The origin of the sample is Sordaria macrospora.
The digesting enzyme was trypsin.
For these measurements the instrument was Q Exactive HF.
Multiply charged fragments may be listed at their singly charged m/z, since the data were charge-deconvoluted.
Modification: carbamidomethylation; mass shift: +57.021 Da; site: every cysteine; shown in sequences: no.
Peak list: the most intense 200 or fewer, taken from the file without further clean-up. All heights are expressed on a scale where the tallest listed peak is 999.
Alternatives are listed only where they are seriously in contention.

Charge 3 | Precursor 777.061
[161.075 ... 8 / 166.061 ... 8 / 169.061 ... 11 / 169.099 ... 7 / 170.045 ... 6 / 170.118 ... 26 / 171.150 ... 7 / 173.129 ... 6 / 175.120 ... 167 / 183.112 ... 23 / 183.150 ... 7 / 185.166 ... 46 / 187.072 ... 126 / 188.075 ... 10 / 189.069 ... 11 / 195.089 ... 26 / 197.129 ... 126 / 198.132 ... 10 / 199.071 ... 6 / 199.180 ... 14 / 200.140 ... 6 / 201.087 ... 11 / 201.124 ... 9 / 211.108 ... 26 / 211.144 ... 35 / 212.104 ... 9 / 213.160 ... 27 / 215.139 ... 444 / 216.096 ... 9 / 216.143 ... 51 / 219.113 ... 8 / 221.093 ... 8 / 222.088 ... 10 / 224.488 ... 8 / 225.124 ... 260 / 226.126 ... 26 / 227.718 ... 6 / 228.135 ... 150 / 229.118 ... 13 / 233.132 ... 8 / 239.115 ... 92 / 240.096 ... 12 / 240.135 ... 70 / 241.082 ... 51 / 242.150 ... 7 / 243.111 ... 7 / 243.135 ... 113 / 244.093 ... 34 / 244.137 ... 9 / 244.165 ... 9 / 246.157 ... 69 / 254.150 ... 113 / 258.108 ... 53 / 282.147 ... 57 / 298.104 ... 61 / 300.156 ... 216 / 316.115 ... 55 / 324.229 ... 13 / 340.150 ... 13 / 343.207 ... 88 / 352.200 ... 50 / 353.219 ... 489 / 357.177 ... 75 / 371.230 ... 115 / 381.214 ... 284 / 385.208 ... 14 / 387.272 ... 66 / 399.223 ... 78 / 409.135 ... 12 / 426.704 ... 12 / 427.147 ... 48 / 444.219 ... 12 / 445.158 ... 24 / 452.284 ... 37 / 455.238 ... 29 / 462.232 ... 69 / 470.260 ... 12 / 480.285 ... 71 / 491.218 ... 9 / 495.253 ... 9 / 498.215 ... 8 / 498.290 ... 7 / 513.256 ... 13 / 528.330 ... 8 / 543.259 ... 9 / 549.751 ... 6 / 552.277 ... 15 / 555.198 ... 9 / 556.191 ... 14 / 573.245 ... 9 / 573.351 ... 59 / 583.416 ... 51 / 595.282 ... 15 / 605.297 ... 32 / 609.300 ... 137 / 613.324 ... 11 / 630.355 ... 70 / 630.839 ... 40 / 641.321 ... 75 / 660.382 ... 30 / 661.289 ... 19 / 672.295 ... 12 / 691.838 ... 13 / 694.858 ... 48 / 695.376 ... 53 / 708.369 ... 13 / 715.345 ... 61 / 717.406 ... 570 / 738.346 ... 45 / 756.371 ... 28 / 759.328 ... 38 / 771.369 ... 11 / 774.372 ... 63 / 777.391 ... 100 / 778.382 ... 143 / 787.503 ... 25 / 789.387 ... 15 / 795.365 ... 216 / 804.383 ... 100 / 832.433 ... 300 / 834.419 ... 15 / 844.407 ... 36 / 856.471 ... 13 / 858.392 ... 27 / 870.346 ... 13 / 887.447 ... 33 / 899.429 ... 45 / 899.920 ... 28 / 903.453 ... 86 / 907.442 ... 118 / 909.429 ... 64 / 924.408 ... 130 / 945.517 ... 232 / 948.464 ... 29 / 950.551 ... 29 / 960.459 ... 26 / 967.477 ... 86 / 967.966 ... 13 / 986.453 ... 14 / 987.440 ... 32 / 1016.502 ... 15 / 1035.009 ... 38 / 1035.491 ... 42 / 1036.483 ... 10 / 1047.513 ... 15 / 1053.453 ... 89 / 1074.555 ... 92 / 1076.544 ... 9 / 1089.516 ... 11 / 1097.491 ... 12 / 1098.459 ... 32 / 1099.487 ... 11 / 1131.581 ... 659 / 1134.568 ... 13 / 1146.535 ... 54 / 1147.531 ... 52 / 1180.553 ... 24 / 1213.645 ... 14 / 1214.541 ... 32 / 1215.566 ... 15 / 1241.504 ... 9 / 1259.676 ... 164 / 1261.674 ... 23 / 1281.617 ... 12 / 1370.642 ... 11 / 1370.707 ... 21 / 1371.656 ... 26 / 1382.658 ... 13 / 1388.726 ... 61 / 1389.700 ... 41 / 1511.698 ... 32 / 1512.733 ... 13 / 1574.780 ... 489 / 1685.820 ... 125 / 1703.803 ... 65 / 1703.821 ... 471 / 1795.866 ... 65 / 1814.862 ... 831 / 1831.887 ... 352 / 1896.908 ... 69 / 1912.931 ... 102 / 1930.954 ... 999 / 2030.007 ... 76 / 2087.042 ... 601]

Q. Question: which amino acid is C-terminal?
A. R, arginine.

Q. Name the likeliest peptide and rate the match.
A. ELGVVQEGEEKGELDGSWLVR, secure, 99%

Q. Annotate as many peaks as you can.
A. 169.061 (internal EG-H2O), 175.120 (y1), 185.166 (internal LV-CO), 187.072 (internal EG), 188.075 (internal EG isotope), 200.140 (internal VQ-CO), 201.124 (internal LD-CO), 213.160 (internal LV), 215.139 (a2), 216.143 (a2 isotope), 225.124 (b2-H2O), 226.126 (b2-H2O isotope), 228.135 (internal VQ), 229.118 (internal LD), 240.096 (internal QE-H2O), 243.135 (b2), 244.137 (b2 isotope), 258.108 (internal QE), 282.147 (b3-H2O), 298.104 (internal EGE-H2O), 300.156 (b3), 316.115 (internal EGE), 357.177 (internal VQE), 371.230 (a4), 381.214 (b4-H2O), 387.272 (y3), 399.223 (b4), 445.158 (internal EGEE), 480.285 (b5-H2O), 498.290 (b5), 573.351 (y4), 660.382 (y5), 694.858 (y12²⁺), 717.406 (y6), 832.433 (y7), 907.442 (y16-H2O²⁺), 945.517 (y8), 1035.009 (y19-H2O²⁺), 1074.555 (y9), 1131.581 (y10), 1259.676 (y11), 1370.707 (y12-H2O), 1388.726 (y12), 1574.780 (y14), 1685.820 (y15-H2O), 1703.821 (y15), 1814.862 (y16-NH3), 1831.887 (y16), 1912.931 (y17-H2O), 1930.954 (y17), 2030.007 (y18), 2087.042 (y19)

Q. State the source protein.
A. Riboflavin kinase (SMACR_06141, A0A8S8ZJ28), residues 220 to 240.

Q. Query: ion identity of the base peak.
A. Ion: y17. m/z: 1930.954. Corresponds to the last 17 residues (VQEGEEKGELDGSWLVR), charge 1+.

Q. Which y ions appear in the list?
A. y1, y3, y4, y5, y6, y7, y8, y9, y10, y11, y12, y14, y15, y16, y17, y18 and y19.